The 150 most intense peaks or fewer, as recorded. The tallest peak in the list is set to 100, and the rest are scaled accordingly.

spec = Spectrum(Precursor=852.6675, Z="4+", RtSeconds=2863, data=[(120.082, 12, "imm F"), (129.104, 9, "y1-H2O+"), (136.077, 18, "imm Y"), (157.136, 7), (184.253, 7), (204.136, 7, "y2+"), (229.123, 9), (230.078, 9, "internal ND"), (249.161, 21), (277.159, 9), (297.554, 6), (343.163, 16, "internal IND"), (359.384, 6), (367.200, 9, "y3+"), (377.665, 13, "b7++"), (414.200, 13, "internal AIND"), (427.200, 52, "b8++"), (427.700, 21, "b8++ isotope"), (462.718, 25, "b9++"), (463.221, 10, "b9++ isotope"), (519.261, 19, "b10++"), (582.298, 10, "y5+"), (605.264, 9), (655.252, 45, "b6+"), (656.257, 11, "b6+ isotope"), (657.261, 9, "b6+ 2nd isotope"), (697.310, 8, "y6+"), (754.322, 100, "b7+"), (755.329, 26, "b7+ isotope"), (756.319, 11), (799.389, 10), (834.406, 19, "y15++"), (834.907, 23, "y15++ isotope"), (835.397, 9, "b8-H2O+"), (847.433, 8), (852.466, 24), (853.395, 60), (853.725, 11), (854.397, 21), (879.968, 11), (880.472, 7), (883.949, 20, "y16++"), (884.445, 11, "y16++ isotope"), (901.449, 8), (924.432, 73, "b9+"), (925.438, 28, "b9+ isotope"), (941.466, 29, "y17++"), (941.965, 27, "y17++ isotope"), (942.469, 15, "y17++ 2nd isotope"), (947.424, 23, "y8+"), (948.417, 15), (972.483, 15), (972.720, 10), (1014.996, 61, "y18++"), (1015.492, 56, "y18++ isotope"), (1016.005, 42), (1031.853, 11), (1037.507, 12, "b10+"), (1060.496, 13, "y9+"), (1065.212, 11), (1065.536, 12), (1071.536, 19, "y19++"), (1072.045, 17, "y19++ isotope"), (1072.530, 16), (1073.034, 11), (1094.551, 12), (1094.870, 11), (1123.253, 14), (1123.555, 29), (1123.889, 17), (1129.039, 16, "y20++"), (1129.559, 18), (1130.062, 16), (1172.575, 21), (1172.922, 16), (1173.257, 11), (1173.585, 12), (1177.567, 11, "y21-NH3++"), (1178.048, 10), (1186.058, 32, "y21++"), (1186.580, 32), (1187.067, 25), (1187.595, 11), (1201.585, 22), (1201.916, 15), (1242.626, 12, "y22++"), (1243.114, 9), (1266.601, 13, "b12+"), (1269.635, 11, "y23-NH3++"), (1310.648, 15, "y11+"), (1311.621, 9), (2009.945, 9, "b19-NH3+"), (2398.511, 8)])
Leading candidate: HAEAMDVVAINDLFDVATNAHLLSYDTNYGK (high)
Modifications: none | Molecular formula: C150H227N39O50S | Error: +7.9 ppm | Share of listed intensity explained: 59% | Cleavages seen: 18 of 30 | Source protein: Glyceraldehyde-3-phosphate dehydrogenase (gap, A0A4P6HN12) | Protein positions: 26-56 | Measured neutral mass: 3406.641 Da | Residues the ladder does not order: H1-D6, A17-A20, H21-L22, S24-Y25, T27-N28, G30-K31

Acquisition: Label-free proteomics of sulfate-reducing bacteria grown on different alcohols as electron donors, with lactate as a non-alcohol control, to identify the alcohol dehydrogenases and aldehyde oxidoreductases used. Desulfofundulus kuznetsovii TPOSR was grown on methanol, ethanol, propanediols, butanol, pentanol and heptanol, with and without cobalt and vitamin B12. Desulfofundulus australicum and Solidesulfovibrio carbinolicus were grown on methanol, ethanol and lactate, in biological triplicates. Experimental condition: material: cells; genotype: wild type; treatment: electron donor: ethanol; dose: 20 mM; medium: sulfate basal medium with cobalt and vitamin B12; time: mid-exponential phase. Enzyme used for proteolysis: trypsin. The instrument in this experiment was Orbitrap Exploris 480; ions were fragmented by HCD.